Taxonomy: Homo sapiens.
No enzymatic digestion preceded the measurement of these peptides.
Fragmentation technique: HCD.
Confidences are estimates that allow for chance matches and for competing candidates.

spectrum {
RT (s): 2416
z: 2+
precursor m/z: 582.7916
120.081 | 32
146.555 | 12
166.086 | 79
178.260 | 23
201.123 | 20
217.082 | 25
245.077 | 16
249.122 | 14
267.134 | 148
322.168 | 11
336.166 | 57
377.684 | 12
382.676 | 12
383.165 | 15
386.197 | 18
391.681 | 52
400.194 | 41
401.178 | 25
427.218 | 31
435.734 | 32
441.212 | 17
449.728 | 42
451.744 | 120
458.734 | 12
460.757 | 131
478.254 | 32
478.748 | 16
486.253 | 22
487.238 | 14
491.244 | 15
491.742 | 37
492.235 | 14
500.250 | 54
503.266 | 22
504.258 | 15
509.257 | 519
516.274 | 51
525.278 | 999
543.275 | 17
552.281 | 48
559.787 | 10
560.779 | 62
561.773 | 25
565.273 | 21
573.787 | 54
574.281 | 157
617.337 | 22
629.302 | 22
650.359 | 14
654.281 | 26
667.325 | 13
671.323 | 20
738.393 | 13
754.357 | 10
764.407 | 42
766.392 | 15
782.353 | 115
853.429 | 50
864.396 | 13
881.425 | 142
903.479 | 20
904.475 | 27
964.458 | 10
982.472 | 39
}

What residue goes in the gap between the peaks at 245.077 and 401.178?
Observed 156.101, residue mass 156.101, matched to arginine (R).

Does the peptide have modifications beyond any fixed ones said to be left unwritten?
No, none.

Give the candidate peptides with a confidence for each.
DERNRQVTF (99%)

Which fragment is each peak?
- y8^2, 525.278
- precursor-NH3^2, 574.281
- y2, 267.134
- b7-NH3, 881.425
- y7^2, 460.757
- b6-NH3, 782.353
- y1, 166.086
- b5^2, 336.166
- b8^2, 500.250
- precursor-H2O^2, 573.787
- b6-NH3^2, 391.681
- y8-H2O^2, 516.274
- b7^2, 449.728
- y6, 764.407
- b6^2, 400.194
- b8-NH3, 982.472
- b8-NH3^2, 491.742
- Imm-F, 120.081
- b3, 401.178
- a2, 217.082
- int. VT, 201.123
- b5, 671.323
- y7-NH3, 903.479
- b7-NH3^2, 441.212
- b2, 245.077
- b8-H2O^2, 491.244
- b3-H2O, 383.165
- y5, 650.359
- y2-H2O, 249.122

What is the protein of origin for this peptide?
Myocyte-specific enhancer factor 2A (MEF2A, Q02078), residues 13 to 21 (shared; other genes: 2).

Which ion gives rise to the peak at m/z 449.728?
Assignment for m/z 449.728: b7^2, i.e. the first 7 residues (DERNRQV), charge 2+.

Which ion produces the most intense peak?
m/z 525.278 represents y8^2, namely the last 8 residues (ERNRQVTF), charge 2+.

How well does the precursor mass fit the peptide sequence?
The mass error is +0.3 ppm, as the calculated m/z is 582.7914.